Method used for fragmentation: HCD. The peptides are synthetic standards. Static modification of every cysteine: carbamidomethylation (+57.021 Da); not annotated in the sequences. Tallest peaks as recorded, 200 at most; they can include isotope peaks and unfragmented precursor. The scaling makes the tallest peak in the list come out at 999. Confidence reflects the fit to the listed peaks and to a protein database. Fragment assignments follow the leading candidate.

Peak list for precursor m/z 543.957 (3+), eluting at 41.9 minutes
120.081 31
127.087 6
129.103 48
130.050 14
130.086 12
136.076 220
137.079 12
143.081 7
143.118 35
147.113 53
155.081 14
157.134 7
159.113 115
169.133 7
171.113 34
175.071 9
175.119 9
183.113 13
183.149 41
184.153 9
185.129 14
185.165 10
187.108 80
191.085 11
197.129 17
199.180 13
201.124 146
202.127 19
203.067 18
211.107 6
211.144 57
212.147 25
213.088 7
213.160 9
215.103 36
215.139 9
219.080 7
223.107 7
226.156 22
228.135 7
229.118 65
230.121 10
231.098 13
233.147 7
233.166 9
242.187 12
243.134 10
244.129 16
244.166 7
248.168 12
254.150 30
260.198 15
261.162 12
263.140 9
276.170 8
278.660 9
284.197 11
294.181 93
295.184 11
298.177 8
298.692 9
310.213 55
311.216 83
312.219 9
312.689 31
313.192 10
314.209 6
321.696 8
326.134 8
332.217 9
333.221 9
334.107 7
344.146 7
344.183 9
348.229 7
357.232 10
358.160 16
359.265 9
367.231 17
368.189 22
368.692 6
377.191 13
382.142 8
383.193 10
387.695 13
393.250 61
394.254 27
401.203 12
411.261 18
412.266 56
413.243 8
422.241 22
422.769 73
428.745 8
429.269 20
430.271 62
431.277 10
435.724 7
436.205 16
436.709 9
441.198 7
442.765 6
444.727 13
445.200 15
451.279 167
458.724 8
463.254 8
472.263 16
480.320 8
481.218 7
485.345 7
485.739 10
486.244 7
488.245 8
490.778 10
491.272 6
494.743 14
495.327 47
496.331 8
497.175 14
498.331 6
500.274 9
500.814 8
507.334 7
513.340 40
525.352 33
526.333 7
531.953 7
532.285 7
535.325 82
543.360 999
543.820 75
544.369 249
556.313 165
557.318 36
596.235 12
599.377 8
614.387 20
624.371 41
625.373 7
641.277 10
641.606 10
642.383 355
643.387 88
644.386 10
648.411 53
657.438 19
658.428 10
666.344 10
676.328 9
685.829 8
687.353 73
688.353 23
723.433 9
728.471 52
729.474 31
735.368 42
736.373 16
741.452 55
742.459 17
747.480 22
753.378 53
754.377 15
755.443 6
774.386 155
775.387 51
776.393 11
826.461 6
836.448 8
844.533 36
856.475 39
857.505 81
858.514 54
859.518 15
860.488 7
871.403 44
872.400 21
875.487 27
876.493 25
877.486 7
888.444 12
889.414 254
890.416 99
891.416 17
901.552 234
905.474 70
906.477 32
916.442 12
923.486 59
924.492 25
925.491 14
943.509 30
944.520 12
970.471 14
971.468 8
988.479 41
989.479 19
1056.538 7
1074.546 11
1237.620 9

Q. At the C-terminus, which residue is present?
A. K, that is, lysine.

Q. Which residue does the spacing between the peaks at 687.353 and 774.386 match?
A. Gap of 87.033 observed, consistent with residue mass 87.032 for serine (S).

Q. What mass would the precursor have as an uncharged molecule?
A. 1628.849 Da, from (m/z − 1.00728) × 3.

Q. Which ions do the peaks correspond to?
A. 147.113 is y1, 294.181 is y2, 393.250 is y3, 197.129 is y3 2+, 556.313 is y4, 278.660 is y4 2+, 687.353 is y5, 344.183 is y5 2+, 774.386 is y6, 387.695 is y6 2+, 889.414 is y7, 988.479 is y8, 494.743 is y8 2+, 242.187 is b2, 513.340 is b5, 642.383 is b6, 321.696 is b6 2+, 741.452 is b7, 856.475 is b8, 428.745 is b8 2+, 943.509 is b9, 472.263 is b9 2+, 1074.546 is b10, 1237.620 is b11, 129.103 is y1-H2O, 130.086 is y1-NH3, 276.170 is y2-H2O, 871.403 is y7-H2O, 436.205 is y7-H2O 2+, 970.471 is y8-H2O, 485.739 is y8-H2O 2+, 495.327 is b5-H2O, 248.168 is b5-H2O 2+, 624.371 is b6-H2O, 312.689 is b6-H2O 2+, 723.433 is b7-H2O, 463.254 is b9-H2O 2+, 1056.538 is b10-H2O, 485.345 is a5, 614.387 is a6, 143.118 is internal LG-CO, 171.113 is internal LG, 175.071 is internal DS-CO, 187.108 is internal VD-CO, 191.085 is internal SM-CO, 201.124 is internal EV-CO, 203.067 is internal DS, 211.107 is internal EV-H2O, 213.088 is internal TE-H2O, 215.103 is internal VD, 215.139 is internal LT, 219.080 is internal SM, 229.118 is internal EV, 231.098 is internal TE, 263.140 is internal YV, 284.197 is internal LGL, 326.134 is internal EVD-H2O, 334.107 is internal DSM, 344.146 is internal EVD, 382.142 is internal SMY, 401.203 is internal GLTE, 120.081 is imm. F, 136.076 is imm. Y, 137.079 is imm. Y isotope, 202.127 is internal EV-CO isotope, 230.121 is internal EV isotope, 295.184 is y2 isotope, 313.192 is b6-H2O 2+ isotope, 394.254 is y3 isotope, 436.709 is y7-H2O 2+ isotope, 486.244 is y8-H2O 2+ isotope, 496.331 is b5-H2O isotope, 557.318 is y4 isotope, 625.373 is b6-H2O isotope, 643.387 is b6 isotope, 644.386 is b6 2nd isotope, 688.353 is y5 isotope, 742.459 is b7 isotope, 775.387 is y6 isotope, 776.393 is y6 2nd isotope, 872.400 is y7-H2O isotope, 890.416 is y7 isotope, 891.416 is y7 2nd isotope, 944.520 is b9 isotope, 971.468 is y8-H2O isotope, 989.479 is y8 isotope

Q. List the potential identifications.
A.
* KLGLTEVDSMYVFK, probability 0.99

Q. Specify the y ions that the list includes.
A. y1, y2, y3, y4, y5, y6, y7 and y8.

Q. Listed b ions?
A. b2, b5, b6, b7, b8, b9, b10 and b11.